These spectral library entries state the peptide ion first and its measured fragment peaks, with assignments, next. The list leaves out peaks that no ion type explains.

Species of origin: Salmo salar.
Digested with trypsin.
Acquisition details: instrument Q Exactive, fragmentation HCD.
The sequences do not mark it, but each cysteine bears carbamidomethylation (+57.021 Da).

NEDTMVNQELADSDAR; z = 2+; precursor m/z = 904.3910
175.120/6 [y_1+]
216.098/14 [a_2+]
217.082/6 [int DT]
226.082/12 [b_2-H2O+]
243.110/5 [int NQ]
244.093/34 [b_2+]
246.157/61 [y_2+]
359.120/12 [b_3+]
442.155/28 [b_4-H2O+]
448.215/42 [y_4+]
460.168/33 [b_4+]
634.279/29 [y_6+]
747.360/27 [y_7+]
876.410/29 [y_8+]
1004.467/15 [y_9+]
1101.480/13 [y_10-NH3+]
1118.510/100 [y_10+]
1217.571/47 [y_11+]
Est. probability: 99%